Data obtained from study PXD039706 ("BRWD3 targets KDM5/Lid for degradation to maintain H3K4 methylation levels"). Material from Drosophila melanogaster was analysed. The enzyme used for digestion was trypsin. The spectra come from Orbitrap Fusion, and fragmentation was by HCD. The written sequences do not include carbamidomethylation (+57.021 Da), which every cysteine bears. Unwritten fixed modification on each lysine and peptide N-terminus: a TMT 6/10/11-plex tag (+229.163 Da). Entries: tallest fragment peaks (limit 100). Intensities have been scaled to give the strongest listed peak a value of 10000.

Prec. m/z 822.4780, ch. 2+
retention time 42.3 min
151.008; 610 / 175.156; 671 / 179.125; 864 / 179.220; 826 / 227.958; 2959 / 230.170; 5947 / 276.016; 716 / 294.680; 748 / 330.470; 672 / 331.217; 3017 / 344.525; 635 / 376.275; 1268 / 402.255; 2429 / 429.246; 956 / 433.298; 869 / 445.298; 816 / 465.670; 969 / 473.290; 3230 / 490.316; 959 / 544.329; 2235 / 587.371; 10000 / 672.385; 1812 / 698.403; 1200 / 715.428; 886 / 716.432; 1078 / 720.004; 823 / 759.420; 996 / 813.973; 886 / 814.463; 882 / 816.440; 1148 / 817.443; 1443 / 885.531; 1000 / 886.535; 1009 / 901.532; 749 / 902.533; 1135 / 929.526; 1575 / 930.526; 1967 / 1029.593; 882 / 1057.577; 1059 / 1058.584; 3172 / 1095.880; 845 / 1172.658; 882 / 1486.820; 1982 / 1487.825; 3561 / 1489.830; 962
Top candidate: TAAAQSGLQPGGK, very high
PTMs: only the fixed ones | Error: +0.4 ppm | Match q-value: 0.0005 | Precursor neutral mass: 1642.941 Da | Peptide ends: one end was not made by the enzyme | Residues the ladder does not order: none
Annotation:
* 230.170 = cleaved tag
* 331.217 = b1
* 376.275 = y1
* 402.255 = b2
* 433.298 = y2
* 445.298 = a3
* 473.290 = b3
* 490.316 = y3
* 544.329 = b4
* 587.371 = y4
* 672.385 = b5
* 698.403 = y5-17
* 715.428 = y5
* 759.420 = b6
* 816.440 = b7
* 885.531 = y7
* 886.535 = y7 isotope
* 901.532 = a8
* 929.526 = b8
* 1029.593 = a9
* 1057.577 = b9